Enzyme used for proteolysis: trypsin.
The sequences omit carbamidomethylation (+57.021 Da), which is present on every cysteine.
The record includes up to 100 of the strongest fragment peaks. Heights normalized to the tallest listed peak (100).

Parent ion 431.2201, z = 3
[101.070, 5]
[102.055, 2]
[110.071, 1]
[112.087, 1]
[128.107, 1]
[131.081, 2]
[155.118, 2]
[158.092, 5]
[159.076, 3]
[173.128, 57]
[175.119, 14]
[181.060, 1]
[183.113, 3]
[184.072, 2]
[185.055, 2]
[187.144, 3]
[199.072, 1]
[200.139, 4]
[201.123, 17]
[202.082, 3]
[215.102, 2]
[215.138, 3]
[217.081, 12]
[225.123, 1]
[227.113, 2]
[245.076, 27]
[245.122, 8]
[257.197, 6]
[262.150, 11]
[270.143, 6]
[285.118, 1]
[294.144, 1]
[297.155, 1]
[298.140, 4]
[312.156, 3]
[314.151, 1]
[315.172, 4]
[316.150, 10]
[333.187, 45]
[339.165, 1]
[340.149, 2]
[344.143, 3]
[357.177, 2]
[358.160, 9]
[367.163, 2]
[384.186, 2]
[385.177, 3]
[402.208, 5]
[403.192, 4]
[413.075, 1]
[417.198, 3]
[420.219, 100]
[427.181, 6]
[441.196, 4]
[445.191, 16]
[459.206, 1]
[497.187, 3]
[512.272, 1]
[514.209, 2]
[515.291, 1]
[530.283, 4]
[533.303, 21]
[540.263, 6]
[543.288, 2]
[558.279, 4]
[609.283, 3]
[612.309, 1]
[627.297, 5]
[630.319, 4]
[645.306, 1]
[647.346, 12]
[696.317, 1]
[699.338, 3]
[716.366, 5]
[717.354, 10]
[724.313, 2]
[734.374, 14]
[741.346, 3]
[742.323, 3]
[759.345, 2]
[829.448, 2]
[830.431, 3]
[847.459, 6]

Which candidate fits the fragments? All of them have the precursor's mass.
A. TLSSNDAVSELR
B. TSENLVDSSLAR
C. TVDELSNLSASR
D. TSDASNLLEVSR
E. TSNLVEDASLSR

TVDELSNLSASR, listed as C.

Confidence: firm
Identified fragments: 175.119 -> y1 | 262.150 -> y2 | 333.187 -> y3 | 420.219 -> y4 | 533.303 -> y5 | 647.346 -> y6 | 734.374 -> y7 | 847.459 -> y8 | 201.123 -> b2 | 316.150 -> b3 | 445.191 -> b4 | 558.279 -> b5 | 645.306 -> b6 | 759.345 -> b7 | 158.092 -> y1-NH3 | 245.122 -> y2-NH3 | 402.208 -> y4-H2O | 403.192 -> y4-NH3 | 515.291 -> y5-H2O | 630.319 -> y6-NH3 | 716.366 -> y7-H2O | 717.354 -> y7-NH3 | 829.448 -> y8-H2O | 830.431 -> y8-NH3 | 183.113 -> b2-H2O | 298.140 -> b3-H2O | 427.181 -> b4-H2O | 540.263 -> b5-H2O | 627.297 -> b6-H2O | 741.346 -> b7-H2O | 742.323 -> b7-NH3 | 173.128 -> a2 | 417.198 -> a4 | 530.283 -> a5 | 131.081 -> internal SA-CO | 159.076 -> internal SA | 184.072 -> internal SN-H2O | 202.082 -> internal SN | 215.102 -> internal VD | 217.081 -> internal DE-CO | 245.076 -> internal DE | 340.149 -> internal DEL-H2O | 344.143 -> internal VDE | 358.160 -> internal DEL | 102.055 -> imm E | 112.087 -> imm R-NH3